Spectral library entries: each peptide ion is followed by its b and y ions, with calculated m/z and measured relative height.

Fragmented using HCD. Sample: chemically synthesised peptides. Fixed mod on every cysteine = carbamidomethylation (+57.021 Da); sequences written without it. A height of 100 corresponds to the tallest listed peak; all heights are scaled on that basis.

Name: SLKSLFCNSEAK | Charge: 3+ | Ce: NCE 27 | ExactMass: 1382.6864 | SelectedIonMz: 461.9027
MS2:
m/z 147.113 (16) <y_1>
m/z 201.123 (28) <b_2>
m/z 218.150 (44) <y_2>
m/z 274.637 (1) <y_5++>
m/z 329.218 (12) <b_3>
m/z 338.705 (6) <b_6++>
m/z 347.193 (6) <y_3>
m/z 354.653 (16) <y_6++>
m/z 416.250 (10) <b_4>
m/z 418.720 (1) <b_7++>
m/z 428.187 (11) <y_7++>
m/z 434.225 (45) <y_4>
m/z 529.334 (67) <b_5>
m/z 548.267 (99) <y_5>
m/z 583.779 (28) <b_10++>
m/z 592.292 (100) <y_10++>
m/z 648.834 (11) <y_11++>
m/z 676.403 (38) <b_6>
m/z 708.298 (100) <y_6>
m/z 836.433 (4) <b_7>
m/z 855.367 (12) <y_7>
m/z 968.451 (5) <y_8>
m/z 1055.483 (13) <y_9>

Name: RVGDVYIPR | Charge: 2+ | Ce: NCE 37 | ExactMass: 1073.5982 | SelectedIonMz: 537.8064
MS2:
m/z 175.119 (47) <y_1>
m/z 256.177 (3) <b_2>
m/z 272.172 (38) <y_2>
m/z 313.198 (4) <b_3>
m/z 385.256 (7) <y_3>
m/z 428.225 (84) <b_4>
m/z 527.294 (38) <b_5>
m/z 548.319 (13) <y_4>
m/z 647.388 (100) <y_5>
m/z 690.357 (68) <b_6>
m/z 762.414 (7) <y_6>
m/z 803.441 (41) <b_7>
m/z 819.436 (41) <y_7>
m/z 900.494 (8) <b_8>
m/z 918.504 (49) <y_8>

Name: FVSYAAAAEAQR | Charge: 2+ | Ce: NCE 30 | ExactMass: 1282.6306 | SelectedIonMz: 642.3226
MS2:
m/z 175.119 (5) <y_1>
m/z 247.144 (41) <b_2>
m/z 303.178 (3) <y_2>
m/z 334.176 (19) <b_3>
m/z 374.215 (10) <y_3>
m/z 497.239 (1) <b_4>
m/z 503.257 (13) <y_4>
m/z 568.277 (3) <b_5>
m/z 574.294 (30) <y_5>
m/z 639.314 (2) <b_6>
m/z 645.331 (45) <y_6>
m/z 710.351 (1) <b_7>
m/z 716.369 (68) <y_7>
m/z 787.406 (63) <y_8>
m/z 950.469 (25) <y_9>
m/z 1037.501 (100) <y_10>
m/z 1136.569 (2) <y_11>

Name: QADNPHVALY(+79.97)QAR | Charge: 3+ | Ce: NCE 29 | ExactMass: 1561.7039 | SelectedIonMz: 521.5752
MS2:
m/z 175.119 (13) <y_1>
m/z 200.103 (2) <b_2>
m/z 246.156 (8) <y_2>
m/z 365.668 (21) <y_5++>
m/z 374.215 (15) <y_3>
m/z 401.186 (3) <y_6++>
m/z 450.721 (6) <y_7++>
m/z 519.250 (28) <y_8++>
m/z 567.776 (98) <y_9++>
m/z 617.244 (45) <y_4>
m/z 624.798 (6) <y_10++>
m/z 682.311 (34) <y_11++>
m/z 717.830 (17) <y_12++>
m/z 730.328 (43) <y_5>
m/z 801.365 (100) <y_6>
m/z 900.434 (56) <y_7>
m/z 1037.493 (3) <y_8>
m/z 1134.546 (2) <y_9>

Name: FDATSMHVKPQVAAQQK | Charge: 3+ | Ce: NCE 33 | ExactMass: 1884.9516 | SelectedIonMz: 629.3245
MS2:
m/z 147.113 (15) <y_1>
m/z 263.103 (100) <b_2>
m/z 275.171 (15) <y_2>
m/z 334.140 (22) <b_3>
m/z 403.230 (8) <y_3>
m/z 435.187 (2) <b_4>
m/z 435.246 (19) <y_8++>
m/z 474.267 (17) <y_4>
m/z 499.293 (8) <y_9++>
m/z 545.304 (29) <y_5>
m/z 548.827 (5) <y_10++>
m/z 617.357 (32) <y_11++>
m/z 644.373 (19) <y_6>
m/z 682.877 (12) <y_12++>
m/z 706.853 (1) <b_13++>
m/z 726.393 (32) <y_13++>
m/z 772.431 (7) <y_7>
m/z 776.917 (19) <y_14++>
m/z 806.401 (2) <b_15++>
m/z 812.435 (34) <y_15++>
m/z 869.484 (67) <y_8>
m/z 869.949 (26) <y_16++>
m/z 889.387 (7) <b_8>
m/z 997.579 (31) <y_9>
m/z 1017.482 (2) <b_9>
m/z 1096.647 (12) <y_10>
m/z 1233.706 (3) <y_11>

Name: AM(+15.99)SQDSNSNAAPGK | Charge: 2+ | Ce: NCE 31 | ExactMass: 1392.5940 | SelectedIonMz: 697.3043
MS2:
m/z 147.113 (4) <y_1>
m/z 204.134 (8) <y_2>
m/z 219.080 (26) <b_2>
m/z 301.187 (100) <y_3>
m/z 306.112 (6) <b_3>
m/z 372.224 (16) <y_4>
m/z 434.170 (2) <b_4>
m/z 443.261 (3) <y_5>
m/z 549.197 (2) <b_5>
m/z 557.304 (3) <y_6>
m/z 644.336 (6) <y_7>
m/z 758.379 (6) <y_8>
m/z 845.411 (12) <y_9>
m/z 960.438 (20) <y_10>
m/z 1022.384 (4) <b_10>
m/z 1088.497 (6) <y_11>
m/z 1093.422 (8) <b_11>
m/z 1175.529 (36) <y_12>

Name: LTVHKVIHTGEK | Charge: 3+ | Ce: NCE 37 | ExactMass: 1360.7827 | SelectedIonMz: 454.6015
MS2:
m/z 147.113 (72) <y_1>
m/z 215.139 (37) <b_2>
m/z 286.145 (13) <y_5++>
m/z 333.177 (39) <y_3>
m/z 392.222 (7) <y_7++>
m/z 434.225 (100) <y_4>
m/z 451.266 (17) <b_4>
m/z 456.269 (11) <y_8++>
m/z 524.799 (57) <y_9++>
m/z 571.283 (69) <y_5>
m/z 579.361 (12) <b_5>
m/z 624.857 (6) <y_11++>
m/z 678.430 (10) <b_6>
m/z 684.367 (38) <y_6>
m/z 783.436 (76) <y_7>
m/z 911.531 (64) <y_8>
m/z 1048.590 (8) <y_9>

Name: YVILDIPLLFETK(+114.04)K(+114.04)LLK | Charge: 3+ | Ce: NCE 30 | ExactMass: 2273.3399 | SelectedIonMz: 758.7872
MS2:
m/z 147.113 (5) <y_1>
m/z 260.197 (6) <y_2>
m/z 263.139 (59) <b_2>
m/z 373.281 (3) <y_3>
m/z 376.223 (14) <b_3>
m/z 479.806 (1) <y_6++>
m/z 489.307 (1) <b_4>
m/z 604.334 (4) <b_5>
m/z 615.419 (5) <y_4>
m/z 617.861 (2) <y_8++>
m/z 674.403 (6) <y_9++>
m/z 717.418 (1) <b_6>
m/z 730.945 (2) <y_10++>
m/z 779.472 (100) <y_11++>
m/z 836.014 (18) <y_12++>
m/z 857.557 (4) <y_5>
m/z 893.527 (20) <y_13++>
m/z 950.069 (26) <y_14++>
m/z 958.604 (9) <y_6>
m/z 1006.611 (25) <y_15++>
m/z 1056.146 (1) <y_16++>
m/z 1087.647 (13) <y_7>
m/z 1234.715 (22) <y_8>
m/z 1347.799 (8) <y_9>
m/z 1460.884 (3) <y_10>
m/z 1557.936 (23) <y_11>